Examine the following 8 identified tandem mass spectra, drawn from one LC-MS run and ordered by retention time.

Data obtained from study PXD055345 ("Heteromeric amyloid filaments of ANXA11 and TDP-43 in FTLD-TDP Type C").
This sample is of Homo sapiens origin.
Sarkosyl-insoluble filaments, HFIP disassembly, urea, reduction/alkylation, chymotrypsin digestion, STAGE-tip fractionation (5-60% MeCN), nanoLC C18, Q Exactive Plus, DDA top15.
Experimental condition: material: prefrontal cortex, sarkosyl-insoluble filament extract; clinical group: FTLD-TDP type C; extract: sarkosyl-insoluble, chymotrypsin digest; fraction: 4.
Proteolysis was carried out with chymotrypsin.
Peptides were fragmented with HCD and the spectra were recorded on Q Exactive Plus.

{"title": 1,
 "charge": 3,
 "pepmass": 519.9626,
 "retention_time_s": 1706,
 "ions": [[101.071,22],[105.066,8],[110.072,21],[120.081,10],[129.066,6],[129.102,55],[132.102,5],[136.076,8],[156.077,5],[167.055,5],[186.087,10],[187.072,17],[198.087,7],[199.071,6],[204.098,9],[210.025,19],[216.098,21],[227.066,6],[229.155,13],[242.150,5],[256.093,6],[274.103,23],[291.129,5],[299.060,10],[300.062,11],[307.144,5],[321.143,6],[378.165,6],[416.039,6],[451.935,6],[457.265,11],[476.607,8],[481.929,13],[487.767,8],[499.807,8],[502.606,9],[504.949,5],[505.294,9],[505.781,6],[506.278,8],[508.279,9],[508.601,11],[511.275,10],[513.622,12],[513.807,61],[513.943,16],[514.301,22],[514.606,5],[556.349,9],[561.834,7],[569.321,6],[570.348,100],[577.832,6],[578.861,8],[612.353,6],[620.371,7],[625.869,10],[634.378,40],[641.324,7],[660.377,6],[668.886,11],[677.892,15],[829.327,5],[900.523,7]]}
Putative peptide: KQRKTAAELLQSQG
Assignment confidence: 0.90
Calculated mass: 1556.8635 Da; Precursor error: +1.6 ppm; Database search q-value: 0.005
Interpreted peaks: 101.071 (Imm-Q), 120.081 (b2-H2O 2+), 186.087 (y2-H2O), 187.072 (y2-NH3), 204.098 (y2), 274.103 (y3-NH3), 291.129 (y3), 457.265 (b8 2+), 505.294 (b9-NH3 2+), 513.807 (b9 2+), 561.834 (b10-NH3 2+), 570.348 (b10 2+), 625.869 (b11-NH3 2+), 634.378 (b11 2+), 668.886 (b12-H2O 2+), 677.892 (b12 2+)

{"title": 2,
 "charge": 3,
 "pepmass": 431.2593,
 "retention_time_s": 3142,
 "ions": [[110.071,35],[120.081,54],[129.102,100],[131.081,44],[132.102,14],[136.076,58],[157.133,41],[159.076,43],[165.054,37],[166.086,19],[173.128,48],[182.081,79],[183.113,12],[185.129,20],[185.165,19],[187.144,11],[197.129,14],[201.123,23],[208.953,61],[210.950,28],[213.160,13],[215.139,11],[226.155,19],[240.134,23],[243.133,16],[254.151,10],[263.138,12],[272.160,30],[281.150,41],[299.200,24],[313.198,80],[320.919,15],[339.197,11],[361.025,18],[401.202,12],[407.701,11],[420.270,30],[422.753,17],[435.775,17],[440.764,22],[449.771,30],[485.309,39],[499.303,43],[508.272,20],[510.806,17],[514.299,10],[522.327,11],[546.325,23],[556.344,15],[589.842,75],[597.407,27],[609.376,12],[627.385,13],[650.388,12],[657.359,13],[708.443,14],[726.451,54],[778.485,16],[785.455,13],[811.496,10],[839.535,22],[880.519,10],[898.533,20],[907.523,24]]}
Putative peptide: ISAIEKQKLVY
Assignment confidence: 0.99
Calculated mass: 1290.7547 Da; Precursor error: +1.0 ppm; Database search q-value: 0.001
Interpreted peaks: 136.076 (Imm-Y), 173.128 (a2), 182.081 (y1), 183.113 (b2-H2O), 201.123 (b2), 254.151 (b3-H2O), 263.138 (y2-H2O), 272.160 (b3), 281.150 (y2), 401.202 (internal SAIE), 440.764 (b8-H2O 2+), 449.771 (b8 2+), 510.806 (y8 2+), 514.299 (internal EKQK), 522.327 (y4), 546.325 (y9 2+), 589.842 (y10 2+), 650.388 (y5), 778.485 (y6), 880.519 (b8-H2O), 898.533 (b8), 907.523 (y7)

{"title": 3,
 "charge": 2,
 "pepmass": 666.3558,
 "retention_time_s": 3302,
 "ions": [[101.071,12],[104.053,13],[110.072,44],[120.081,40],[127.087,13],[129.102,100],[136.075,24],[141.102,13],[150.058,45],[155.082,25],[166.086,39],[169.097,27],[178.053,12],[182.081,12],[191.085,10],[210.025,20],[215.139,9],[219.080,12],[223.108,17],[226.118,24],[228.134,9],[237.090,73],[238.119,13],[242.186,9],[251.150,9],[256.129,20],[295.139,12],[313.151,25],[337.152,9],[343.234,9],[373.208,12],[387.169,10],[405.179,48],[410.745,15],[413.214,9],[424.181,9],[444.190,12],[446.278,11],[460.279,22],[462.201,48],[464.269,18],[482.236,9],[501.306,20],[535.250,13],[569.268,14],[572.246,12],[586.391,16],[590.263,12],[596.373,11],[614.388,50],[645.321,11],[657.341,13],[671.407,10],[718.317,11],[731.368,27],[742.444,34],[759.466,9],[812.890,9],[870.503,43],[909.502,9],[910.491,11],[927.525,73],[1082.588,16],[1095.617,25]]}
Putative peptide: KLTSAIGAQGPASM
Assignment confidence: 0.99
Calculated mass: 1330.6915 Da; Precursor error: +4.2 ppm; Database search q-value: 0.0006
Interpreted peaks: 101.071 (Imm-Q), 104.053 (Imm-M), 127.087 (internal GP-CO), 141.102 (internal PA-CO), 150.058 (y1), 155.082 (internal GP), 169.097 (internal PA), 215.139 (internal LT), 219.080 (y2-H2O), 226.118 (internal GPA), 237.090 (y2), 238.119 (internal PAS-H2O), 242.186 (b2), 256.129 (internal PAS), 313.151 (internal GPAS), 343.234 (b3), 373.208 (internal LTSA), 387.169 (y4-H2O), 405.179 (y4), 444.190 (y5-H2O), 462.201 (y5), 464.269 (b10 2+), 501.306 (b5), 572.246 (y6-H2O), 586.391 (a6), 590.263 (y6), 596.373 (b6-H2O), 614.388 (b6), 657.341 (precursor-H2O 2+), 671.407 (b7), 718.317 (y8), 742.444 (b8), 870.503 (b9), 910.491 (b10-NH3), 927.525 (b10), 1095.617 (b12)

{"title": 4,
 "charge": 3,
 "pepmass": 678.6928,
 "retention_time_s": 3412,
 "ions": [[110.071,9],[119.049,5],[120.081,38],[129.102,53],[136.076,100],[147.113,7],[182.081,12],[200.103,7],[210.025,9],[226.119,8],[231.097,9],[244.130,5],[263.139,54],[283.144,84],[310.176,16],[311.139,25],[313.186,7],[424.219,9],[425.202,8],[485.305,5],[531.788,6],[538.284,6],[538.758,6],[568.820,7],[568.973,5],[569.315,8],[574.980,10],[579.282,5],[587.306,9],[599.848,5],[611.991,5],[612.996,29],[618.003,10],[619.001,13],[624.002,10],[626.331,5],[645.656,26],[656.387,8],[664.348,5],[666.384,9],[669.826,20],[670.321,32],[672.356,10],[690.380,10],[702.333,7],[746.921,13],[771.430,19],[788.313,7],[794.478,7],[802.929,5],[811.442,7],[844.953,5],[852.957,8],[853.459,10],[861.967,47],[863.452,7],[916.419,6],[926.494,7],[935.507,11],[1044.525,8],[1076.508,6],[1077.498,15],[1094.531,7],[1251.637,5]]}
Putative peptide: YFTELKDDQVKKIDKY as its M+1 isotope
Assignment confidence: 0.99
Calculated mass: 2032.0517 Da; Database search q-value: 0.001
Interpreted peaks: 120.081 (Imm-F), 136.076 (Imm-Y), 182.081 (y1), 231.097 (internal TE), 244.130 (internal KD), 283.144 (a2), 310.176 (y2), 311.139 (b2), 425.202 (y3), 485.305 (internal KKID), 538.284 (y4), 568.820 (y9 2+), 574.980 (y14 3+), 624.002 (y15 3+), 626.331 (y10 2+), 666.384 (y5), 672.356 (precursor-H2O 3+), 690.380 (y11 2+), 746.921 (y12 2+), 794.478 (y6), 802.929 (y13-NH3 2+), 811.442 (y13 2+), 852.957 (y14-H2O 2+), 853.459 (y14-H2O 2+ isotope), 861.967 (y14 2+), 926.494 (b15 2+), 935.507 (y15 2+)

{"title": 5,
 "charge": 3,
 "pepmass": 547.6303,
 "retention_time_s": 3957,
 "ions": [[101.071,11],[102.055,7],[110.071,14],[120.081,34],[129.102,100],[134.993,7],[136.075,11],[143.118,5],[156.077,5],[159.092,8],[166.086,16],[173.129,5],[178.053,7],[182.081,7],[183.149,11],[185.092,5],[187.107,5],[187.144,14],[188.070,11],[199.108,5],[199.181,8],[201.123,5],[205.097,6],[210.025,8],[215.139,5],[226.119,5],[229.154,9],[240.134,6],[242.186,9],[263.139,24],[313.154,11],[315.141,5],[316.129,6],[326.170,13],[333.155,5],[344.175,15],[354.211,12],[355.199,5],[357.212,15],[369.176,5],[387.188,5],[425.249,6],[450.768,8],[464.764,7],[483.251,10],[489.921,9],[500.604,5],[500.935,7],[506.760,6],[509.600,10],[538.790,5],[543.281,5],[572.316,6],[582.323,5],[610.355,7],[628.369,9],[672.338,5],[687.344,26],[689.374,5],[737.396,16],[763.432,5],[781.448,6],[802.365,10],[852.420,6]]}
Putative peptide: LKSPTTPIDPEKQW as its M+1 isotope
Assignment confidence: 0.90
Calculated mass: 1638.8617 Da; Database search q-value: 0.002
Interpreted peaks: 101.071 (Imm-Q), 102.055 (Imm-E), 159.092 (Imm-W), 205.097 (y1), 242.186 (b2), 316.129 (y2-NH3), 333.155 (y2), 344.175 (y5 2+), 354.211 (b7-H2O 2+), 506.760 (y8 2+), 509.600 (y13 3+), 610.355 (b6-H2O), 628.369 (b6), 687.344 (y5), 802.365 (y6)

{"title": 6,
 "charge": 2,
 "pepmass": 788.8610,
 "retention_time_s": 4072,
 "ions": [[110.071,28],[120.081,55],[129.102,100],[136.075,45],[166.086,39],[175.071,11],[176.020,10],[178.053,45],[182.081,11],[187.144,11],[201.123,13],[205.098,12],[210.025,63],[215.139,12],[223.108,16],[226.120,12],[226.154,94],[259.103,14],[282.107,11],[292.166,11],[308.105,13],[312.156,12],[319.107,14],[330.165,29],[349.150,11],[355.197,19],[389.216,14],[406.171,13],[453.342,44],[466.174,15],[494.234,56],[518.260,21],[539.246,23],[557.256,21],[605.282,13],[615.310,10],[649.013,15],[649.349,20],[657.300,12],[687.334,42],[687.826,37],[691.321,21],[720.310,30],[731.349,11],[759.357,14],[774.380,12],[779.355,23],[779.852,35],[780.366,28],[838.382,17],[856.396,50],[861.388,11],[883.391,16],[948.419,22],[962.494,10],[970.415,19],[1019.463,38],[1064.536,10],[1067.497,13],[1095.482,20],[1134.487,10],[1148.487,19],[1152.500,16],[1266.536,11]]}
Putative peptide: DSPKEYPKFC[Carbamidomethyl]GTF as its M+1 isotope
Assignment confidence: 0.98
Calculated mass: 1574.7075 Da; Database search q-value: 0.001
Interpreted peaks: 120.081 (Imm-F), 136.075 (Imm-Y), 166.086 (y1), 175.071 (a2), 282.107 (b3-H2O), 319.107 (internal C[Carbamidomethyl]GT), 355.197 (internal PKE), 389.216 (internal YPK), 466.174 (y4-H2O), 518.260 (internal PKEY), 539.246 (b5-H2O), 557.256 (b5), 615.310 (internal PKEYP), 687.334 (y11 2+), 691.321 (internal PKFC[Carbamidomethyl]GT), 720.310 (b6), 759.357 (y6), 779.355 (precursor-H2O 2+), 779.852 (precursor-NH3 2+), 838.382 (y7-H2O), 856.396 (y7), 1019.463 (y8), 1148.487 (y9)

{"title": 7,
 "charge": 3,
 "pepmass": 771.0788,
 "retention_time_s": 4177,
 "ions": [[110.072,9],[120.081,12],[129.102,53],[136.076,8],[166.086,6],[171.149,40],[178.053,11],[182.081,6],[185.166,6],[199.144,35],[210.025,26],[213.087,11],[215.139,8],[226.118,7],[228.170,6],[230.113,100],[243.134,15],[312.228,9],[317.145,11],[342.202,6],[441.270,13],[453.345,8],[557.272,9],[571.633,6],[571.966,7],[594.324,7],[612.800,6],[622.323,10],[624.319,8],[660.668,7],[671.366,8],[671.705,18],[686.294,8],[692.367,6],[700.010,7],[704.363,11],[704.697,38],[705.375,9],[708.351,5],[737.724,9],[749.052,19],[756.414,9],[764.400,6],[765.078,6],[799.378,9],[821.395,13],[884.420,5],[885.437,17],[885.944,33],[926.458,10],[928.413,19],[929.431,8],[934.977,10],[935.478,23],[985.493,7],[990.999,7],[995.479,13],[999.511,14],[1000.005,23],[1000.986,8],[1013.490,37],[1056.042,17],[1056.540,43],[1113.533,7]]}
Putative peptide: VVIEVKVATQEGKEITC[Carbamidomethyl]RSY as its M+2 isotope
Assignment confidence: 0.99
Calculated mass: 2308.2097 Da; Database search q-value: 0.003
Interpreted peaks: 136.076 (Imm-Y), 171.149 (a2), 182.081 (y1), 199.144 (b2), 312.228 (b3), 342.202 (internal VIE), 441.270 (b4), 557.272 (y9 2+), 686.294 (y5), 704.363 (y18 3+), 704.697 (y18 3+ isotope), 764.400 (precursor-H2O 3+), 799.378 (y6), 821.395 (y14 2+), 885.437 (y15 2+), 885.944 (y15 2+ isotope), 926.458 (y16-NH3 2+), 928.413 (y7), 934.977 (y16 2+), 935.478 (y16 2+ isotope), 990.999 (y17-NH3 2+), 999.511 (y17 2+), 1000.005 (y17 2+ isotope), 1056.042 (y18 2+), 1056.540 (y18 2+ isotope), 1113.533 (y9)

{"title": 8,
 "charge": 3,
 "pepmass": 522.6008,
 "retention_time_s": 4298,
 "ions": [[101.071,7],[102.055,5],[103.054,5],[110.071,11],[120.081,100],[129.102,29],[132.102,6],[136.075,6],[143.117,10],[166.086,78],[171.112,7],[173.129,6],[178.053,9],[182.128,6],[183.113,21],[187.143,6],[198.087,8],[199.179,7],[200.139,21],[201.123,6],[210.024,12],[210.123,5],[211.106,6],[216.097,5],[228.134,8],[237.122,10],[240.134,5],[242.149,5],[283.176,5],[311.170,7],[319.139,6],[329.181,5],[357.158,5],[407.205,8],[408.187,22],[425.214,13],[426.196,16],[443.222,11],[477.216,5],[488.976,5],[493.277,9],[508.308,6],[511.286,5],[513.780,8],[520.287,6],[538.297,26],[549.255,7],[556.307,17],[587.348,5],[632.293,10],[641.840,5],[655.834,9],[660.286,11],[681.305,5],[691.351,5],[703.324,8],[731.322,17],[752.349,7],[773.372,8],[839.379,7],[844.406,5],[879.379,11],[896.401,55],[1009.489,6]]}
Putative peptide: QVGGTIIGSARC[Carbamidomethyl]QAF as its M+1 isotope
Assignment confidence: 0.99
Calculated mass: 1563.7828 Da; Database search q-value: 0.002
Interpreted peaks: 101.071 (a1), 120.081 (Imm-F), 143.117 (internal IG-CO), 166.086 (y1), 171.112 (internal IG), 198.087 (internal GGT-H2O), 200.139 (a2), 210.123 (b2-H2O), 211.106 (b2-NH3), 216.097 (internal GGT), 228.134 (b2), 237.122 (y2), 329.181 (internal GGTI), 425.214 (b5-H2O), 426.196 (b5-NH3), 443.222 (b5), 538.297 (b6-H2O), 556.307 (b6), 655.834 (b13-H2O 2+), 681.305 (y5), 691.351 (b14-H2O 2+), 752.349 (y6), 839.379 (y7), 879.379 (y8-NH3), 896.401 (y8), 1009.489 (y9)